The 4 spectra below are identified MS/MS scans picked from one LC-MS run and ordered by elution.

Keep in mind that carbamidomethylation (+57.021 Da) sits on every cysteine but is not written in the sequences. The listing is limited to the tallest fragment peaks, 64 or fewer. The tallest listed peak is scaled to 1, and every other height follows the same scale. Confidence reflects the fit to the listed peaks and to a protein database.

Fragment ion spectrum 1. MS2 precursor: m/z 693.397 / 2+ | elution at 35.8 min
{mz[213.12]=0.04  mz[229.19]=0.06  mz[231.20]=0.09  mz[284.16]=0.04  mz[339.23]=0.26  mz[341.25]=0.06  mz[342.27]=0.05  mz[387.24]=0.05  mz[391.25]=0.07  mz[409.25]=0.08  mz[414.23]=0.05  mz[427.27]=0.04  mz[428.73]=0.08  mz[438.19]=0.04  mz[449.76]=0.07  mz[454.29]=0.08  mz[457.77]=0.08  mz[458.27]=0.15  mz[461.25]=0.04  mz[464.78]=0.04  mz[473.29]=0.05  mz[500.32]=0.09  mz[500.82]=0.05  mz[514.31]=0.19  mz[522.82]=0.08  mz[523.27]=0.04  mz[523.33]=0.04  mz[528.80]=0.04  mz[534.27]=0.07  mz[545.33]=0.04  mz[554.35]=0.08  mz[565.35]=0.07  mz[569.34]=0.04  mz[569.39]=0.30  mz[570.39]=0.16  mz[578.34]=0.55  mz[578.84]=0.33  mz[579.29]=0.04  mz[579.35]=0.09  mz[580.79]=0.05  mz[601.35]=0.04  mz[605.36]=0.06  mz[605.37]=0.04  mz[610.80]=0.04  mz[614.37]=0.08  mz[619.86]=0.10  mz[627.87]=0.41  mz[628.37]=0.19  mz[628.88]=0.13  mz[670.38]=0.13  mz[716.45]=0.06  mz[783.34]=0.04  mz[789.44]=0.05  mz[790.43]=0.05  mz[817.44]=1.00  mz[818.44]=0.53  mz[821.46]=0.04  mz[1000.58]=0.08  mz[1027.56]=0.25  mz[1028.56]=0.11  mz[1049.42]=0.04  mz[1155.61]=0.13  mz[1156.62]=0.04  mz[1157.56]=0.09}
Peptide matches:
1) VGNRAATFPLQVL	almost certain
Chemical formula: C63H104N18O17
Bond coverage: 7 of 12
Peak annotations:
{mz[213.12]=0.04 [y(2)-H2O+]  mz[229.19]=0.06 [unassigned]  mz[231.20]=0.09 [y(2)+]  mz[284.16]=0.04 [unassigned]  mz[339.23]=0.26 [unassigned]  mz[341.25]=0.06 [y(3)-H2O+]  mz[342.27]=0.05 [unassigned]  mz[387.24]=0.05 [unassigned]  mz[391.25]=0.07 [unassigned]  mz[409.25]=0.08 [b(4)-H2O+]  mz[414.23]=0.05 [unassigned]  mz[427.27]=0.04 [b(4)+]  mz[428.73]=0.08 [unassigned]  mz[438.19]=0.04 [unassigned]  mz[449.76]=0.07 [unassigned]  mz[454.29]=0.08 [y(4)-H2O+]  mz[457.77]=0.08 [b(9)++]  mz[458.27]=0.15 [unassigned]  mz[461.25]=0.04 [unassigned]  mz[464.78]=0.04 [unassigned]  mz[473.29]=0.05 [unassigned]  mz[500.32]=0.09 [unassigned]  mz[500.82]=0.05 [unassigned]  mz[514.31]=0.19 [b(10)++]  mz[522.82]=0.08 [unassigned]  mz[523.27]=0.04 [unassigned]  mz[523.33]=0.04 [unassigned]  mz[528.80]=0.04 [unassigned]  mz[534.27]=0.07 [unassigned]  mz[545.33]=0.04 [unassigned]  mz[554.35]=0.08 [unassigned]  mz[565.35]=0.07 [unassigned]  mz[569.34]=0.04 [unassigned]  mz[569.39]=0.30 [y(5)+]  mz[570.39]=0.16 [unassigned]  mz[578.34]=0.55 [b(11)++]  mz[578.84]=0.33 [unassigned]  mz[579.29]=0.04 [unassigned]  mz[579.35]=0.09 [unassigned]  mz[580.79]=0.05 [unassigned]  mz[601.35]=0.04 [unassigned]  mz[605.36]=0.06 [unassigned]  mz[605.37]=0.04 [unassigned]  mz[610.80]=0.04 [unassigned]  mz[614.37]=0.08 [unassigned]  mz[619.86]=0.10 [unassigned]  mz[627.87]=0.41 [b(12)++]  mz[628.37]=0.19 [unassigned]  mz[628.88]=0.13 [unassigned]  mz[670.38]=0.13 [b(7)+]  mz[716.45]=0.06 [y(6)+]  mz[783.34]=0.04 [unassigned]  mz[789.44]=0.05 [a(8)+]  mz[790.43]=0.05 [unassigned]  mz[817.44]=1.00 [y(7)+ or b(8)+]  mz[818.44]=0.53 [unassigned]  mz[821.46]=0.04 [unassigned]  mz[1000.58]=0.08 [unassigned]  mz[1027.56]=0.25 [b(10)+]  mz[1028.56]=0.11 [b(10)+ iso1]  mz[1049.42]=0.04 [unassigned]  mz[1155.61]=0.13 [b(11)+]  mz[1156.62]=0.04 [b(11)+ iso1]  mz[1157.56]=0.09 [unassigned]}

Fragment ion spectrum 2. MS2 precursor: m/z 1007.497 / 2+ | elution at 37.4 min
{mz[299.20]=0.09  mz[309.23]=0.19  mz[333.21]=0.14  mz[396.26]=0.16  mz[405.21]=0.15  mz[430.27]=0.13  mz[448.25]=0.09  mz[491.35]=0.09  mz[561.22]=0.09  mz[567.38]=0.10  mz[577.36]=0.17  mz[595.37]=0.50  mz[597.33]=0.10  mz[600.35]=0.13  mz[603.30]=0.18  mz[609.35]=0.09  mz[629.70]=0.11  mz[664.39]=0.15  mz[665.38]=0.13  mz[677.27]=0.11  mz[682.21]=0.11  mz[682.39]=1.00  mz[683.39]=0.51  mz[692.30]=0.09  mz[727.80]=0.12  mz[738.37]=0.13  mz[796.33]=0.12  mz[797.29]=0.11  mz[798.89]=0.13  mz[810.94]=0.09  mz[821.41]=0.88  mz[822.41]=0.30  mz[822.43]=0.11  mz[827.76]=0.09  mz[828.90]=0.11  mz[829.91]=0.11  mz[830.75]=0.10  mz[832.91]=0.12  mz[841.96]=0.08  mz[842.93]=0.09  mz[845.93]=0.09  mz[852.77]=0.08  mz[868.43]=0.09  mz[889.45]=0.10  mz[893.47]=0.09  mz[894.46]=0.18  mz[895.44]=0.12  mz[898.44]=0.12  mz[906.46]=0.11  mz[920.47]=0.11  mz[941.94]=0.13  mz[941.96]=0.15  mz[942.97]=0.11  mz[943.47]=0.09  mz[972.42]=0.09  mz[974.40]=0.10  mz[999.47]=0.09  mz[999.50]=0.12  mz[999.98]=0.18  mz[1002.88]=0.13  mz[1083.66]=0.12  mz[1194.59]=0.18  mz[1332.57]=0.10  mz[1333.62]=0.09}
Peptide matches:
1) VTSPPLSPDPTTPDYINSL	highly likely
Chemical formula: C90H140N20O32
Bond coverage: 6 of 18
Peak annotations:
{mz[299.20]=0.09 [unassigned]  mz[309.23]=0.19 [unassigned]  mz[333.21]=0.14 [y(3)+]  mz[396.26]=0.16 [unassigned]  mz[405.21]=0.15 [unassigned]  mz[430.27]=0.13 [unassigned]  mz[448.25]=0.09 [unassigned]  mz[491.35]=0.09 [unassigned]  mz[561.22]=0.09 [unassigned]  mz[567.38]=0.10 [a(6)+]  mz[577.36]=0.17 [b(6)-H2O+]  mz[595.37]=0.50 [b(6)+]  mz[597.33]=0.10 [unassigned]  mz[600.35]=0.13 [unassigned]  mz[603.30]=0.18 [unassigned]  mz[609.35]=0.09 [y(5)+]  mz[629.70]=0.11 [unassigned]  mz[664.39]=0.15 [b(7)-H2O+]  mz[665.38]=0.13 [unassigned]  mz[677.27]=0.11 [unassigned]  mz[682.21]=0.11 [unassigned]  mz[682.39]=1.00 [b(7)+]  mz[683.39]=0.51 [b(7)+ iso1]  mz[692.30]=0.09 [unassigned]  mz[727.80]=0.12 [unassigned]  mz[738.37]=0.13 [unassigned]  mz[796.33]=0.12 [unassigned]  mz[797.29]=0.11 [unassigned]  mz[798.89]=0.13 [unassigned]  mz[810.94]=0.09 [unassigned]  mz[821.41]=0.88 [y(7)+]  mz[822.41]=0.30 [y(7)+ iso1]  mz[822.43]=0.11 [unassigned]  mz[827.76]=0.09 [unassigned]  mz[828.90]=0.11 [unassigned]  mz[829.91]=0.11 [unassigned]  mz[830.75]=0.10 [unassigned]  mz[832.91]=0.12 [unassigned]  mz[841.96]=0.08 [unassigned]  mz[842.93]=0.09 [unassigned]  mz[845.93]=0.09 [unassigned]  mz[852.77]=0.08 [unassigned]  mz[868.43]=0.09 [unassigned]  mz[889.45]=0.10 [unassigned]  mz[893.47]=0.09 [unassigned]  mz[894.46]=0.18 [b(9)+]  mz[895.44]=0.12 [b(9)+ iso1]  mz[898.44]=0.12 [unassigned]  mz[906.46]=0.11 [unassigned]  mz[920.47]=0.11 [unassigned]  mz[941.94]=0.13 [unassigned]  mz[941.96]=0.15 [unassigned]  mz[942.97]=0.11 [unassigned]  mz[943.47]=0.09 [unassigned]  mz[972.42]=0.09 [unassigned]  mz[974.40]=0.10 [unassigned]  mz[999.47]=0.09 [unassigned]  mz[999.50]=0.12 [unassigned]  mz[999.98]=0.18 [unassigned]  mz[1002.88]=0.13 [unassigned]  mz[1083.66]=0.12 [unassigned]  mz[1194.59]=0.18 [unassigned]  mz[1332.57]=0.10 [y(12)+]  mz[1333.62]=0.09 [y(12)+ iso1]}

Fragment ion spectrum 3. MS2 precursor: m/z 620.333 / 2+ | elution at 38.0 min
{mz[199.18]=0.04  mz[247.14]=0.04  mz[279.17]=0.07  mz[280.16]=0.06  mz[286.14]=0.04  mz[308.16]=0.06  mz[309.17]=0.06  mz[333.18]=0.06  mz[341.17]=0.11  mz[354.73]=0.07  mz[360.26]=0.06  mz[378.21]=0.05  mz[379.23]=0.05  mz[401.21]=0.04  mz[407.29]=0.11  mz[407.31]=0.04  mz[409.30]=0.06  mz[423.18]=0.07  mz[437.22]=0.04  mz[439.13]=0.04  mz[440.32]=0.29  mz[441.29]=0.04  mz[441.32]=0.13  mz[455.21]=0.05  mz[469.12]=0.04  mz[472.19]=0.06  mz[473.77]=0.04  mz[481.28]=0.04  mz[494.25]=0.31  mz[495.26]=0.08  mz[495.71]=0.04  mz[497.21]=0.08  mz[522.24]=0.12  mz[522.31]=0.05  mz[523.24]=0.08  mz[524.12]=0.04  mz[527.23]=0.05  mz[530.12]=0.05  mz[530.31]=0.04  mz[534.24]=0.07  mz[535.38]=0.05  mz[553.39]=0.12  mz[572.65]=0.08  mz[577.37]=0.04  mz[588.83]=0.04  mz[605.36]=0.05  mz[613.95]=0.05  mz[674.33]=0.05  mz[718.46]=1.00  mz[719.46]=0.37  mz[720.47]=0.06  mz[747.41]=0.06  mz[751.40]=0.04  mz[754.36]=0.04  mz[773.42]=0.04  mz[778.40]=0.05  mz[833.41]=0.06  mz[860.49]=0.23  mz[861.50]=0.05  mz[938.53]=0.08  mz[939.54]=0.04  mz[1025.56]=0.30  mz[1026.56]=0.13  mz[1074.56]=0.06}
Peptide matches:
1) DVSGYPTLKIF	almost certain
Chemical formula: C59H90N12O17
Bond coverage: 6 of 10
Peak annotations:
{mz[199.18]=0.04 [unassigned]  mz[247.14]=0.04 [unassigned]  mz[279.17]=0.07 [y(2)+]  mz[280.16]=0.06 [unassigned]  mz[286.14]=0.04 [unassigned]  mz[308.16]=0.06 [unassigned]  mz[309.17]=0.06 [unassigned]  mz[333.18]=0.06 [unassigned]  mz[341.17]=0.11 [b(4)-H2O+]  mz[354.73]=0.07 [unassigned]  mz[360.26]=0.06 [unassigned]  mz[378.21]=0.05 [unassigned]  mz[379.23]=0.05 [unassigned]  mz[401.21]=0.04 [unassigned]  mz[407.29]=0.11 [y(3)+]  mz[407.31]=0.04 [unassigned]  mz[409.30]=0.06 [unassigned]  mz[423.18]=0.07 [unassigned]  mz[437.22]=0.04 [unassigned]  mz[439.13]=0.04 [unassigned]  mz[440.32]=0.29 [unassigned]  mz[441.29]=0.04 [unassigned]  mz[441.32]=0.13 [unassigned]  mz[455.21]=0.05 [unassigned]  mz[469.12]=0.04 [unassigned]  mz[472.19]=0.06 [unassigned]  mz[473.77]=0.04 [unassigned]  mz[481.28]=0.04 [unassigned]  mz[494.25]=0.31 [a(5)+]  mz[495.26]=0.08 [unassigned]  mz[495.71]=0.04 [unassigned]  mz[497.21]=0.08 [unassigned]  mz[522.24]=0.12 [b(5)+]  mz[522.31]=0.05 [unassigned]  mz[523.24]=0.08 [unassigned]  mz[524.12]=0.04 [unassigned]  mz[527.23]=0.05 [unassigned]  mz[530.12]=0.05 [unassigned]  mz[530.31]=0.04 [unassigned]  mz[534.24]=0.07 [unassigned]  mz[535.38]=0.05 [unassigned]  mz[553.39]=0.12 [unassigned]  mz[572.65]=0.08 [unassigned]  mz[577.37]=0.04 [unassigned]  mz[588.83]=0.04 [unassigned]  mz[605.36]=0.05 [unassigned]  mz[613.95]=0.05 [unassigned]  mz[674.33]=0.05 [unassigned]  mz[718.46]=1.00 [y(6)+]  mz[719.46]=0.37 [y(6)+ iso1]  mz[720.47]=0.06 [unassigned]  mz[747.41]=0.06 [unassigned]  mz[751.40]=0.04 [unassigned]  mz[754.36]=0.04 [unassigned]  mz[773.42]=0.04 [unassigned]  mz[778.40]=0.05 [unassigned]  mz[833.41]=0.06 [b(8)+]  mz[860.49]=0.23 [unassigned]  mz[861.50]=0.05 [unassigned]  mz[938.53]=0.08 [y(8)+]  mz[939.54]=0.04 [y(8)+ iso1]  mz[1025.56]=0.30 [y(9)+]  mz[1026.56]=0.13 [y(9)+ iso1]  mz[1074.56]=0.06 [b(10)+]}

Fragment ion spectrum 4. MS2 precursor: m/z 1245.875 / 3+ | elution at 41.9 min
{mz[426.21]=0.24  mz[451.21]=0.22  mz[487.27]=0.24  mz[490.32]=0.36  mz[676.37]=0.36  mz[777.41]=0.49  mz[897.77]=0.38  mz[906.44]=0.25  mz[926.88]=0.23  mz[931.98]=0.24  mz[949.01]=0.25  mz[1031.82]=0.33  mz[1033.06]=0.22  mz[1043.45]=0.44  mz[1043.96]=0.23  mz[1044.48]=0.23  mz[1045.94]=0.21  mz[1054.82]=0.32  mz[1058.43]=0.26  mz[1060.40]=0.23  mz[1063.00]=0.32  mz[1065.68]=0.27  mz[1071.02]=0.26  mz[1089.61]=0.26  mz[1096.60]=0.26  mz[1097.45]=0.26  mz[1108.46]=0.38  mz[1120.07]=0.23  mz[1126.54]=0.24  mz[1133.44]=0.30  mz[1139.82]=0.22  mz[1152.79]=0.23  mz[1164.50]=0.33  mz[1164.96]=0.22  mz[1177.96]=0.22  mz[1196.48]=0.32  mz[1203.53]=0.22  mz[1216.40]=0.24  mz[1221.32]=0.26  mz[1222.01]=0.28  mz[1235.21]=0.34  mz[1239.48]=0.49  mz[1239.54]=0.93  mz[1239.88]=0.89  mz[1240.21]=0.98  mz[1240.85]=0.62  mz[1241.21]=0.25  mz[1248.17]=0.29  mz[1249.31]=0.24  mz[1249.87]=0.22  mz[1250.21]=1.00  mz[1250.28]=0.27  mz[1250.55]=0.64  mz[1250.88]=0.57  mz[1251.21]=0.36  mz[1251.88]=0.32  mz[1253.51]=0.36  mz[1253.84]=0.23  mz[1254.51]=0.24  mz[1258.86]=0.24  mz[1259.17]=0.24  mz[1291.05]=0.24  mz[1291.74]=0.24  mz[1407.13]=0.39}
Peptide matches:
1) (ac)-ADIDNKEQSELDQDLDDVEEVEEEETGEETKL	highly likely
Chemical formula: C152H239N37O72
Bond coverage: 8 of 31
Peak annotations:
{mz[426.21]=0.24 [unassigned]  mz[451.21]=0.22 [unassigned]  mz[487.27]=0.24 [unassigned]  mz[490.32]=0.36 [y(4)+]  mz[676.37]=0.36 [y(6)+]  mz[777.41]=0.49 [y(7)+]  mz[897.77]=0.38 [unassigned]  mz[906.44]=0.25 [y(8)+]  mz[926.88]=0.23 [unassigned]  mz[931.98]=0.24 [unassigned]  mz[949.01]=0.25 [unassigned]  mz[1031.82]=0.33 [unassigned]  mz[1033.06]=0.22 [unassigned]  mz[1043.45]=0.44 [unassigned]  mz[1043.96]=0.23 [b(18)++]  mz[1044.48]=0.23 [unassigned]  mz[1045.94]=0.21 [unassigned]  mz[1054.82]=0.32 [unassigned]  mz[1058.43]=0.26 [unassigned]  mz[1060.40]=0.23 [unassigned]  mz[1063.00]=0.32 [unassigned]  mz[1065.68]=0.27 [unassigned]  mz[1071.02]=0.26 [unassigned]  mz[1089.61]=0.26 [unassigned]  mz[1096.60]=0.26 [unassigned]  mz[1097.45]=0.26 [unassigned]  mz[1108.46]=0.38 [b(19)++]  mz[1120.07]=0.23 [unassigned]  mz[1126.54]=0.24 [unassigned]  mz[1133.44]=0.30 [unassigned]  mz[1139.82]=0.22 [unassigned]  mz[1152.79]=0.23 [unassigned]  mz[1164.50]=0.33 [y(10)+]  mz[1164.96]=0.22 [unassigned]  mz[1177.96]=0.22 [unassigned]  mz[1196.48]=0.32 [unassigned]  mz[1203.53]=0.22 [unassigned]  mz[1216.40]=0.24 [unassigned]  mz[1221.32]=0.26 [unassigned]  mz[1222.01]=0.28 [b(21)++]  mz[1235.21]=0.34 [unassigned]  mz[1239.48]=0.49 [unassigned]  mz[1239.54]=0.93 [unassigned]  mz[1239.88]=0.89 [unassigned]  mz[1240.21]=0.98 [p-H2O+++]  mz[1240.85]=0.62 [unassigned]  mz[1241.21]=0.25 [unassigned]  mz[1248.17]=0.29 [unassigned]  mz[1249.31]=0.24 [unassigned]  mz[1249.87]=0.22 [unassigned]  mz[1250.21]=1.00 [unassigned]  mz[1250.28]=0.27 [unassigned]  mz[1250.55]=0.64 [unassigned]  mz[1250.88]=0.57 [unassigned]  mz[1251.21]=0.36 [unassigned]  mz[1251.88]=0.32 [unassigned]  mz[1253.51]=0.36 [unassigned]  mz[1253.84]=0.23 [unassigned]  mz[1254.51]=0.24 [unassigned]  mz[1258.86]=0.24 [unassigned]  mz[1259.17]=0.24 [unassigned]  mz[1291.05]=0.24 [unassigned]  mz[1291.74]=0.24 [unassigned]  mz[1407.13]=0.39 [unassigned]}

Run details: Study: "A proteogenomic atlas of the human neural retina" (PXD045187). Sample origin: Homo sapiens. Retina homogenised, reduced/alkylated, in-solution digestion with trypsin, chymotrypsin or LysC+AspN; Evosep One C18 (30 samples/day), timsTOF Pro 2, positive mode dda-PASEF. Conditions of this sample: material: neural retina; clinical group: healthy (no visual impairment). The proteins were cleaved with chymotrypsin. Data acquired on timsTOF Pro 2. Fragment m/z values are accurate only to about 0.5.